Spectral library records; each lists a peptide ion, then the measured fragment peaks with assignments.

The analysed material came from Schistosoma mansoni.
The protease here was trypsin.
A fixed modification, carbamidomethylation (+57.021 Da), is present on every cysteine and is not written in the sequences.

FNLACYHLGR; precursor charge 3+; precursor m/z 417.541
87.100	6	?
110.071	34	imm H
112.087	3	imm R-NH3
115.087	4	?
120.081	100	imm F
129.102	21	?
130.086	13	?
133.043	6	imm C(cam)
136.076	13	imm Y
141.102	3	?
143.082	4	?
143.118	4	?
147.113	19	?
149.023	5	?
157.133	11	internal-LA-CO
159.065	4	?
171.149	3	?
173.128	3	?
175.118	25	y1
183.099	3	?
183.116	3	?
185.129	5	internal-LA
185.165	6	?
199.144	4	?
199.180	11	?
201.123	6	?
205.101	3	?
209.140	5	?
213.159	4	?
217.096	7	?
228.134	3	internal-NL
232.140	6	y2
233.164	6	?
237.020	4	?
237.134	4	?
251.150	5	internal-HL
258.089	3	?
260.196	12	?
262.117	4	b2
288.202	6	?
301.129	4	internal-YH
315.177	4	?
317.174	7	?
345.224	10	y3
356.184	3	?
388.232	4	?
399.270	8	?
419.240	3	?
421.187	5	?
458.334	5	?
482.283	15	y4
501.312	4	?
551.257	3	?
569.268	24	?
607.265	14	?
645.346	10	y5
648.384	10	?
682.346	7	?
683.368	3	?
719.421	6	?
805.379	12	y6
825.412	9	?
876.411	9	y7
896.484	3	?
Confidence in the match: 99%

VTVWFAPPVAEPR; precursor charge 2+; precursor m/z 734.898
102.053	19	?
110.071	100	?
115.087	21	?
120.081	75	imm F
129.102	57	?
130.086	18	?
136.076	65	?
141.102	15	?
143.081	45	?
147.113	24	?
149.023	22	?
157.133	23	?
169.097	27	?
169.133	12	?
173.128	18	a2
175.119	81	y1
183.113	18	b2-H2O
183.149	35	?
186.123	14	?
187.144	12	?
197.128	15	?
199.180	39	?
201.123	33	b2
202.082	28	?
211.144	29	?
214.118	59	?
215.139	24	?
227.175	28	?
228.134	12	?
259.123	17	?
272.172	31	y2
282.180	44	b3-H2O
283.140	13	?
288.203	17	?
311.145	13	?
315.166	22	?
317.175	39	?
327.202	20	?
353.218	11	?
369.248	24	?
410.240	17	?
469.226	11	?
512.292	27	?
573.335	14	?
595.317	15	?
597.407	20	?
627.318	13	?
710.396	22	?
717.389	30	?
765.423	46	y7
821.399	36	?
823.484	16	?
830.472	32	?
836.466	16	y8
934.486	31	?
943.557	53	?
978.476	15	?
983.531	20	y9
1005.521	30	?
1133.579	18	?
1135.573	16	?
1204.612	45	?
1414.749	28	?
1485.792	12	?
Confidence in the match: 99%